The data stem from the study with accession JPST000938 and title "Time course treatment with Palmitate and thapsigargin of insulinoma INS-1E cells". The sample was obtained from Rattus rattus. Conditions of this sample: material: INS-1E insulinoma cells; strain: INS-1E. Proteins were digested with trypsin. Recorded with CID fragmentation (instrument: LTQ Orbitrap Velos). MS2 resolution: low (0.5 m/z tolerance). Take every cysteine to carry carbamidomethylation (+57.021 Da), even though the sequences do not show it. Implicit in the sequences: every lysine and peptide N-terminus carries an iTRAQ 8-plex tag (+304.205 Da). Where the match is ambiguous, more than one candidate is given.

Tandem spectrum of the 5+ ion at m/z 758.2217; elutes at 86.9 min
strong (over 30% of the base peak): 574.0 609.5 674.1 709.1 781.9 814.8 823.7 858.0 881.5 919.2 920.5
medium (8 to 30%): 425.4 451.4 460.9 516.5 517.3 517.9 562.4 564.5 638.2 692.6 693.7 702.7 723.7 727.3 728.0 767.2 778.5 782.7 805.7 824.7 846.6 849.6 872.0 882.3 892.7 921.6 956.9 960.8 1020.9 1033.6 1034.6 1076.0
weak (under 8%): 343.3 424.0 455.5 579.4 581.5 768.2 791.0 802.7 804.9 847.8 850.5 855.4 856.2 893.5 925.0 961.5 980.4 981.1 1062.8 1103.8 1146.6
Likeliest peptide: AEGSEAALLAEVYTKLEEIEADKAPAR
Match probability: 99%
Modifications: only the fixed ones; Calculated mass: 3786.0819 Da; Share of listed intensity explained: 62%; Backbone bonds with an ion: 16 of 26; Source protein: ATP-binding cassette sub-family F member 3 (Abcf3, Q66H39); Neutral mass: 3786.072 Da; Residues whose order the peaks leave open: A1-G3, S4-E5, L16-I19, E20-A21, K23-A24, P25-R27
Explained peaks: [(343.3, "y3"), (424.0, "y5++"), (562.4, "b3"), (574.0, "b9++"), (581.5, "y8++"), (609.5, "b10++"), (674.1, "b11++"), (693.7, "y13+++"), (727.3, "y14+++"), (778.5, "b5"), (781.9, "y15+++"), (804.9, "b13++"), (814.8, "y16+++"), (823.7, "y12++"), (846.6, "y5"), (849.6, "b6"), (850.5, "b6 M+1"), (855.4, "b14++"), (858.0, "y17+++"), (881.5, "y18+++"), (919.2, "y19+++"), (920.5, "b7"), (921.6, "b7 M+1"), (956.9, "y20+++"), (961.5, "y6"), (980.4, "y21+++"), (1033.6, "b8"), (1034.6, "b8 M+1"), (1146.6, "b9")]